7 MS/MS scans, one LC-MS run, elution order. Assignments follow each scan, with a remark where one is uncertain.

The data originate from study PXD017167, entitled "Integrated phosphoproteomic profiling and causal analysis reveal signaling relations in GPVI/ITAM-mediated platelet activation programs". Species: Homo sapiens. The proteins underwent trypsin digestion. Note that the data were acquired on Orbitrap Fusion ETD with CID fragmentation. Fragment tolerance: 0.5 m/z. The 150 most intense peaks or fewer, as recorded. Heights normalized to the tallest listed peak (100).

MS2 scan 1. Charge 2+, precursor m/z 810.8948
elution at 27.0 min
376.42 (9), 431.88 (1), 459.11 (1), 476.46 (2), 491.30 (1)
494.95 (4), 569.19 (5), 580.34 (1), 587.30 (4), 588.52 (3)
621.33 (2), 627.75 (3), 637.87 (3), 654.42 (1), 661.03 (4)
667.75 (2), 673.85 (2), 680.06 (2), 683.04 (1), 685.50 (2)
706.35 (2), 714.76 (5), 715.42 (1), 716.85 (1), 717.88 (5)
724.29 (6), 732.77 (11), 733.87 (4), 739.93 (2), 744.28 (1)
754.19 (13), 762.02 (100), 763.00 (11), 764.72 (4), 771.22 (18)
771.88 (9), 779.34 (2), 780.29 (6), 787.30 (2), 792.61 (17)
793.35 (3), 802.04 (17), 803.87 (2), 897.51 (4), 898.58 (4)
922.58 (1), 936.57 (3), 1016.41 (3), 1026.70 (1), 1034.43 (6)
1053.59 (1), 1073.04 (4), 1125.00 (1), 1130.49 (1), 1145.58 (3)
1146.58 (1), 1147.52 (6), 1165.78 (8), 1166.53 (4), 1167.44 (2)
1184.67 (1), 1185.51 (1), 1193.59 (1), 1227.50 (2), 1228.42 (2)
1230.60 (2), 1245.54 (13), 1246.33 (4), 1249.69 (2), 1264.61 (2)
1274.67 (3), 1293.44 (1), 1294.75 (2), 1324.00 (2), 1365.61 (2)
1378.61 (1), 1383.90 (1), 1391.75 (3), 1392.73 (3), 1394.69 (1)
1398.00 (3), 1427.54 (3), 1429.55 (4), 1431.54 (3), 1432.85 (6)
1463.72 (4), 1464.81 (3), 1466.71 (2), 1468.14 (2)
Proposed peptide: (tmt)-TQQHY(ph)YDK(tmt) (prob. 80%); else (tmt)-TQQHYY(ph)DK(tmt) (prob. 20%)
Protein match: Glycogen phosphorylase, liver form (PYGL, P06737); Taxon: Homo sapiens; Observed mass: 1619.775 Da
Peak identities, assuming the first:
* 376.42 = y1
* 569.19 = b3-18
* 587.30 = b3
* 724.29 = b4
* 802.04 = precursor-18^2+
* 897.51 = y4
* 1016.41 = y5-18
* 1034.43 = y5
* 1145.58 = y6-17
* 1146.58 = y6-17 isotope
* 1227.50 = b7-18
* 1228.42 = b7-17
* 1245.54 = b7

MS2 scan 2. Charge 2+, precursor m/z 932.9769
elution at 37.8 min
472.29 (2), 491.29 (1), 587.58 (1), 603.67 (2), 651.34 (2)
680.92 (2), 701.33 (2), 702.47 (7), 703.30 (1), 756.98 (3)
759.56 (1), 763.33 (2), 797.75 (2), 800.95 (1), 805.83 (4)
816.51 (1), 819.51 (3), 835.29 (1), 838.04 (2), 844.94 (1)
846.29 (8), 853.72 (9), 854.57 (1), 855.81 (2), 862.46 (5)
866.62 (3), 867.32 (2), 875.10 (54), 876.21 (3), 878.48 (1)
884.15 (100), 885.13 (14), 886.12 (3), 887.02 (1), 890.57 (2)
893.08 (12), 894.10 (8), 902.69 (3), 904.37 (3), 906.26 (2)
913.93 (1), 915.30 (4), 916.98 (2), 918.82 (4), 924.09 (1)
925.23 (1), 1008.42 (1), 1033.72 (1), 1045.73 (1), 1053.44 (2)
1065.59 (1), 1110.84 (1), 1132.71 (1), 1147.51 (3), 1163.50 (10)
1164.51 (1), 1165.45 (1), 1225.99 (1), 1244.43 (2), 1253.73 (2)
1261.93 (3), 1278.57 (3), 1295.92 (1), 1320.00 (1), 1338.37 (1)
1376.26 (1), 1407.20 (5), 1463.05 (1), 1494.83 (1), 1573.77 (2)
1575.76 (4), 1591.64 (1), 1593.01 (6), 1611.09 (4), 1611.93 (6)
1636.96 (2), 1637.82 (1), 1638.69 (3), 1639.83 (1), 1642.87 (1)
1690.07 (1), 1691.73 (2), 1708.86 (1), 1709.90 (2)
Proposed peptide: (tmt)-K(tmt)DTETVY(ph)SEVR (prob. 80%); else (tmt)-K(tmt)DTETVYS(ph)EVR (prob. 5%)
Protein match: Platelet endothelial cell adhesion molecule (PECAM1, P16284); Taxon: Homo sapiens; Observed mass: 1863.939 Da
Peak identities, assuming the first:
* 472.29 = y4-18
* 702.47 = b2
* 703.30 = b2 isotope
* 1163.50 = y9
* 1164.51 = y9 isotope
* 1278.57 = y10
* 1573.77 = b9-18

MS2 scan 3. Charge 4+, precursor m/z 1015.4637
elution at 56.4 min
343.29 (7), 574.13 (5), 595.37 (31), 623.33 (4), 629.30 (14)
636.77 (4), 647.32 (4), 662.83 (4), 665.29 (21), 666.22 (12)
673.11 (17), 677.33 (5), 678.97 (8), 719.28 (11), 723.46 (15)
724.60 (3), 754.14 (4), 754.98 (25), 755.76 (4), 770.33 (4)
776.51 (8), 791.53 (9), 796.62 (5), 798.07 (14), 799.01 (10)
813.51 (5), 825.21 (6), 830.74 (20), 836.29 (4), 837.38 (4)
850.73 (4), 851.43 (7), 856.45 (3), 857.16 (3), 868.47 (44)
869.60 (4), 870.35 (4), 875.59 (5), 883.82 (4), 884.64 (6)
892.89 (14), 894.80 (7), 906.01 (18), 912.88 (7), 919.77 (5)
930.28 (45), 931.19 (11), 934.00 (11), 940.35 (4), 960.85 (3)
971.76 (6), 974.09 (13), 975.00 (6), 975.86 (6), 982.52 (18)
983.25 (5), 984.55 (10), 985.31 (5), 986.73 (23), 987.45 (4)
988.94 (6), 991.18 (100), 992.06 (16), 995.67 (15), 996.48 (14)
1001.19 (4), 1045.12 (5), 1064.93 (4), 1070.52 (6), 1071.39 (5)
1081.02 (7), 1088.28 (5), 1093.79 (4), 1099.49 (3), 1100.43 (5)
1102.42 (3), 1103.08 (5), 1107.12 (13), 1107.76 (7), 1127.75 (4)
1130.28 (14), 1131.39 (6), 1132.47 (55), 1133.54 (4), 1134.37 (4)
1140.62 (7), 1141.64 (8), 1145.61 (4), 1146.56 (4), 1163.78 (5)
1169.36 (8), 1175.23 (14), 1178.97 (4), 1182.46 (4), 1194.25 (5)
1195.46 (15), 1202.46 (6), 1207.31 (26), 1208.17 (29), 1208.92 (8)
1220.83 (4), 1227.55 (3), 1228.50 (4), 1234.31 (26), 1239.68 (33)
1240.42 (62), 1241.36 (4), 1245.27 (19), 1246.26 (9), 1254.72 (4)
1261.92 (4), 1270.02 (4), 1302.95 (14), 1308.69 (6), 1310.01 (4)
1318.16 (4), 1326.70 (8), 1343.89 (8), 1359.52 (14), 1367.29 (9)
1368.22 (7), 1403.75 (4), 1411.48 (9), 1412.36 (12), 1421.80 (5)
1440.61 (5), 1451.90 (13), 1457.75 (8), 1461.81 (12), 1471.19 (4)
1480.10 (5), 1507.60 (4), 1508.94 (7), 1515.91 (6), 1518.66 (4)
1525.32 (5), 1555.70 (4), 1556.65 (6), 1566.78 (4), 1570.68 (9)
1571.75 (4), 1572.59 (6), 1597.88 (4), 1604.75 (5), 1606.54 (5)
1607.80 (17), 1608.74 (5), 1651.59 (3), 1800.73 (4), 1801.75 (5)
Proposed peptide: (tmt)-LPPGEQC(cam)EGEEDTEYMT(ph)PSSRPLRPLDTSQSSR (prob. 80%); else (tmt)-LPPGEQC(cam)EGEEDTEY(ph)MTPSSRPLRPLDTSQSSR (prob. 10%)
Protein match: E3 ubiquitin-protein ligase CBL (CBL, P22681); Taxon: Homo sapiens; Observed mass: 4057.826 Da
Peak identities, assuming the first:
* 343.29 = b1
* 595.37 = y16^3+
* 647.32 = y6-18
* 665.29 = y6
* 666.22 = y6 isotope
* 678.97 = y12^2+
* 723.46 = b5
* 724.60 = b5 isotope
* 830.74 = y21^3+
* 851.43 = b6
* 892.89 = y16^2+
* 934.00 = y17-98^2+
* 974.09 = y25^3+ or y17-18^2+
* 991.18 = precursor-98^4+
* 1130.28 = y19^2+
* 1132.47 = b27^3+
* 1140.62 = b8
* 1146.56 = y10
* 1175.23 = y30^3+
* 1239.68 = y32^3+
* 1245.27 = y21^2+
* 1302.95 = y22^2+ or b21-98^2+
* 1326.70 = b10
* 1367.29 = y23^2+
* 1411.48 = y25-98^2+
* 1570.68 = b12
* 1571.75 = b12 isotope
* 1604.75 = y27^2+
* 1800.73 = b14

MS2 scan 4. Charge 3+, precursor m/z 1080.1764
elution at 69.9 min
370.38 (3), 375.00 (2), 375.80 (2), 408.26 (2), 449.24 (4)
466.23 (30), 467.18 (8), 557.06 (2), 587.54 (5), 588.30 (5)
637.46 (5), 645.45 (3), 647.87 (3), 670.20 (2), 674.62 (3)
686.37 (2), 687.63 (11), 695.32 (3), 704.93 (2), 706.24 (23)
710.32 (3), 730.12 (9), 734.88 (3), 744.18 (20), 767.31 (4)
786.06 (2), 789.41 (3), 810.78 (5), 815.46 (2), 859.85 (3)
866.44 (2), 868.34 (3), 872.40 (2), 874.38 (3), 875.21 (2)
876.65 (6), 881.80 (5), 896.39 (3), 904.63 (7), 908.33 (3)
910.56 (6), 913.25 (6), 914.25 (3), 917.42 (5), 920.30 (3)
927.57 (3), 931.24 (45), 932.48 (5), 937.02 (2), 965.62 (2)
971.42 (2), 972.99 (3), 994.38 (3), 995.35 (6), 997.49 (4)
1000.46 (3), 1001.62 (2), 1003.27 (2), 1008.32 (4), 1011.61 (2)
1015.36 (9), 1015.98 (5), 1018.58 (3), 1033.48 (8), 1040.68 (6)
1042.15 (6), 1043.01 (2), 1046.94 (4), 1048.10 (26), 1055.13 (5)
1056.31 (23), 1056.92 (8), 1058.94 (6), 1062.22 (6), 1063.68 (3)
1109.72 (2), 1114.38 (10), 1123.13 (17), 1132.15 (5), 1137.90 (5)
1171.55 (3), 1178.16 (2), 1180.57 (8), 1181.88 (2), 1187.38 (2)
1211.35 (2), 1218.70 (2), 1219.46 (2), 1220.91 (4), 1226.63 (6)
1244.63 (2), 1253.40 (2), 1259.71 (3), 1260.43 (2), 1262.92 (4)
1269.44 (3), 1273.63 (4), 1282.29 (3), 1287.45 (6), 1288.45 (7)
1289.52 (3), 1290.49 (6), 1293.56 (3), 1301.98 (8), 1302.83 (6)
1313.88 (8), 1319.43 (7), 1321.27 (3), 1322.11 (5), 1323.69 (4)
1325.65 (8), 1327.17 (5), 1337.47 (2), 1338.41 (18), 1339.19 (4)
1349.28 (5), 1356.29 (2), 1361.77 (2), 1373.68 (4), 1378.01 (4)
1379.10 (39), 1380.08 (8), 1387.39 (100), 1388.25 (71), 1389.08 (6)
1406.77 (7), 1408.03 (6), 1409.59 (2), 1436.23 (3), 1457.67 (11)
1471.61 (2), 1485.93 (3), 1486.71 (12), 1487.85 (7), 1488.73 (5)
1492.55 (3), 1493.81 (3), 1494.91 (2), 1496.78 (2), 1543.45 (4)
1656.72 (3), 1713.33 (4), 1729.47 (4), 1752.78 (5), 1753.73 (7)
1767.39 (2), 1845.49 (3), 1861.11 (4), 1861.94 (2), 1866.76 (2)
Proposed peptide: (tmt)-VK(tmt)EEGY(ph)ELPYNPATDDY(ph)AVPPPR (prob. 90%)
Bond coverage: 11 of 22; Protein match: Docking protein 1 (DOK1, Q99704); Taxon: Homo sapiens; Observed mass: 3237.507 Da
Peak identities:
* 466.23 = y4
* 467.18 = y4 isotope
* 686.37 = b2
* 687.63 = b7^2+
* 744.18 = b8^2+
* 815.46 = b3
* 931.24 = b11^2+
* 994.38 = y8
* 1015.36 = b13^2+
* 1056.92 = b14-18^2+ or b14-17^2+
* 1114.38 = b15-18^2+ or b15-17^2+
* 1123.13 = b15^2+
* 1180.57 = b16^2+
* 1226.63 = b6-18
* 1244.63 = b6
* 1373.68 = b7
* 1387.39 = b19^2+
* 1486.71 = b8
* 1487.85 = b8 isotope
* 1492.55 = y13
* 1752.78 = y15
* 1753.73 = y15 isotope

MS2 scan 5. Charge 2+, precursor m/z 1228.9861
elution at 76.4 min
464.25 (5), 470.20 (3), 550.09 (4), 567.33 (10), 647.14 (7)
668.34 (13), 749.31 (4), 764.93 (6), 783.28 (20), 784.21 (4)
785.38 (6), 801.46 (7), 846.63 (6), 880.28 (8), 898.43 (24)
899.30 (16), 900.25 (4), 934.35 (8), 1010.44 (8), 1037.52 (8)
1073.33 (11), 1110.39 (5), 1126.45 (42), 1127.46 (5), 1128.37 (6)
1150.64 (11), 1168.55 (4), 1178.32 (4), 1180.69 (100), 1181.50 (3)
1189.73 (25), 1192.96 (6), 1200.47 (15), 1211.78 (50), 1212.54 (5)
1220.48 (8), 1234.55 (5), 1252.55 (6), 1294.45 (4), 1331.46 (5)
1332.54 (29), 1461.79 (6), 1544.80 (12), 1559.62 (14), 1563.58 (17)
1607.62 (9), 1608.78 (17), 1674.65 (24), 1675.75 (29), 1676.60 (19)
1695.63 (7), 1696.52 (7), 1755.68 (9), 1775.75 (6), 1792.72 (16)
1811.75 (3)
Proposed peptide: (tmt)-SMGYDDLDYGMMSDY(ph)GTAR (prob. 40%); else (tmt)-SMGYDDLDYGMMS(ph)DYGTAR (prob. 25%); else (tmt)-SMGYDDLDYGMMSDYGT(ph)AR (prob. 15%); else (tmt)-SMGYDDLDY(ph)GMMSDYGTAR (prob. 5%)
Protein match: Catenin delta-1 (CTNND1, O60716); Taxon: Homo sapiens; Observed mass: 2455.958 Da
Peak identities, assuming the first:
* 647.14 = y5
* 668.34 = b4
* 783.28 = b5
* 784.21 = b5 isotope
* 880.28 = b6-18
* 898.43 = b6
* 899.30 = b6 isotope
* 1126.45 = b8
* 1127.46 = b8 isotope
* 1168.55 = y10
* 1331.46 = y11
* 1559.62 = y13
* 1608.78 = b12
* 1674.65 = y14
* 1675.75 = y14 isotope
* 1695.63 = b13
* 1696.52 = b13 isotope
* 1792.72 = b14-18

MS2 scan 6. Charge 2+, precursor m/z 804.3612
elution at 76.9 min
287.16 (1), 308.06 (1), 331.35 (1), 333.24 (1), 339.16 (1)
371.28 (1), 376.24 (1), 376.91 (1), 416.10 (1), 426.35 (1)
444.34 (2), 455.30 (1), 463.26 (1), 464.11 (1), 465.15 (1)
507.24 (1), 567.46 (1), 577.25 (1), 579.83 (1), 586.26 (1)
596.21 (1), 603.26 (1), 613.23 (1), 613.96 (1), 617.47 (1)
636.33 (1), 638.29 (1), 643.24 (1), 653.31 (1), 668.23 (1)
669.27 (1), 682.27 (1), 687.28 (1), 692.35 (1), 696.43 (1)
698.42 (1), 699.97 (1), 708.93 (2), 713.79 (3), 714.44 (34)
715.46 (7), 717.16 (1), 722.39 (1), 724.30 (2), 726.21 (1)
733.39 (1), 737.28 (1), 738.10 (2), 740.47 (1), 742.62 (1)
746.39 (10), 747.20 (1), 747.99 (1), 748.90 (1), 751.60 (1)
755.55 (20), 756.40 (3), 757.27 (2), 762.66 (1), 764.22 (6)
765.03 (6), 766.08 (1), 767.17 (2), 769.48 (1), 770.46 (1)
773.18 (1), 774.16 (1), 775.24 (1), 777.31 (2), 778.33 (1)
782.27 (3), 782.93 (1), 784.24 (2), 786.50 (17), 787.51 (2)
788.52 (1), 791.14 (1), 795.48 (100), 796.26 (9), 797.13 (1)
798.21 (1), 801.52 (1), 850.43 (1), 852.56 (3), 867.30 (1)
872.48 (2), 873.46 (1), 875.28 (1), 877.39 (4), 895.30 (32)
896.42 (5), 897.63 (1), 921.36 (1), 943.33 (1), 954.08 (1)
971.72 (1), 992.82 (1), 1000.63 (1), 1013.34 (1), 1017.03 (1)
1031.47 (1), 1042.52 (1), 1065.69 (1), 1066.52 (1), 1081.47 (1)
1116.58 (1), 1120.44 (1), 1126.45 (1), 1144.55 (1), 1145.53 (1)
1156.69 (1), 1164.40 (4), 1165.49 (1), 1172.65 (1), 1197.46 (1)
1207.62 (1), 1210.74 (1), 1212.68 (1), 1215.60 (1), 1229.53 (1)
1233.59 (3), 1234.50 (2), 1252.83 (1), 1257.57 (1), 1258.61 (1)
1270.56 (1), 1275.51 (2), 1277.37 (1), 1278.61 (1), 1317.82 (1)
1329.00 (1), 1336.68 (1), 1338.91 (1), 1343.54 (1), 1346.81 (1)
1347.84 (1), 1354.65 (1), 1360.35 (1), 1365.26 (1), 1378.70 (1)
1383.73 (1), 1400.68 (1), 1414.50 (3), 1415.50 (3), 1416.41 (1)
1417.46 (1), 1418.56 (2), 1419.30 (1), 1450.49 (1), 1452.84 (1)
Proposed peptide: (tmt)-TIY(ph)TY(ph)IMASR (prob. 95%)
Bond coverage: 1 of 9; Protein match: SLAM family member 5 (CD84, Q9UIB8); Taxon: Homo sapiens; Observed mass: 1606.708 Da
Peak identities:
* 795.48 = precursor-18^2+
* 1164.40 = y8
* 1165.49 = y8 isotope

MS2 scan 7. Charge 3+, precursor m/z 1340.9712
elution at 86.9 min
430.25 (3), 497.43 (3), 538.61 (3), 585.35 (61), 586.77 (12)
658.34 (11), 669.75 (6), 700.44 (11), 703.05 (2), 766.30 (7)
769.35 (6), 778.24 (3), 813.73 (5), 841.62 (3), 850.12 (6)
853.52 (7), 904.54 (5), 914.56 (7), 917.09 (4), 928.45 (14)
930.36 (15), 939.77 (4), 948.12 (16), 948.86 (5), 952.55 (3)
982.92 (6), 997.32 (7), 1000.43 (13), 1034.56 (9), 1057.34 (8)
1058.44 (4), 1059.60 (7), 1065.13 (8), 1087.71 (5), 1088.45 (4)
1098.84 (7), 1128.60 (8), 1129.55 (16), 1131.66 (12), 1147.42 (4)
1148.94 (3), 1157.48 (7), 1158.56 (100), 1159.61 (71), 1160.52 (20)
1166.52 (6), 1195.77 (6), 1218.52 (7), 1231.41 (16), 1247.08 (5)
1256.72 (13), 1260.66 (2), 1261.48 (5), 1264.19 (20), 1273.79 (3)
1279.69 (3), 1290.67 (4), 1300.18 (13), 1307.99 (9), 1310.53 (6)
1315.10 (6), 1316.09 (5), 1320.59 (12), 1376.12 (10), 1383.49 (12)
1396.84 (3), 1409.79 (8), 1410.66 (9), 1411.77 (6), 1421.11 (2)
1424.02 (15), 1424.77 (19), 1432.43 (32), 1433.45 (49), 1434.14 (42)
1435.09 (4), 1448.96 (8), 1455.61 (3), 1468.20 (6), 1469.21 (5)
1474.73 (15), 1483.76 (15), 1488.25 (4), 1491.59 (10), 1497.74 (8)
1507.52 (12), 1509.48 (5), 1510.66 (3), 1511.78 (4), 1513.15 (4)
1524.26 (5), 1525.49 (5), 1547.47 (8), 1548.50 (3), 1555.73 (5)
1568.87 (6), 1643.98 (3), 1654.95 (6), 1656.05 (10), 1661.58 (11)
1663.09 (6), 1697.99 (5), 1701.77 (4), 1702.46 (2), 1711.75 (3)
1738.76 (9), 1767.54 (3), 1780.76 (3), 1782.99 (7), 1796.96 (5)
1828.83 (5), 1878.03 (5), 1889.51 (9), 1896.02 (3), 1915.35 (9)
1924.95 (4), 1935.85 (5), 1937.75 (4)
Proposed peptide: (tmt)-AEPMPSASSAPPASSLYSS(ph)PVNSSAPLAEDIDPELAR (prob. 25%); else (tmt)-AEPMPSASSAPPASSLY(ph)SSPVNSSAPLAEDIDPELAR (prob. 20%); else (tmt)-AEPMPSASSAPPASS(ph)LYSSPVNSSAPLAEDIDPELAR (prob. 15%); else (tmt)-AEPMPSASSAPPAS(ph)SLYSSPVNSSAPLAEDIDPELAR (prob. 10%)
Observed mass: 4019.892 Da
Peak identities, assuming the first:
* 430.25 = b2
* 585.35 = y5
* 658.34 = b4
* 700.44 = y6
* 928.45 = y8
* 1000.43 = b8
* 1128.60 = y10
* 1158.56 = b10
* 1159.61 = b10 isotope
* 1320.59 = y12-18
* 1383.49 = y26^2+ or y27-98^2+
* 1409.79 = y13
* 1410.66 = y13 isotope
* 1432.43 = y27^2+
* 1433.45 = b28-98^2+
* 1547.47 = b29^2+
* 1555.73 = b30-98^2+
* 1661.58 = b31^2+
* 1738.76 = y34-18^2+
* 1782.99 = b34-98^2+
* 1796.96 = y17
* 1915.35 = b36-18^2+ or b36-17^2+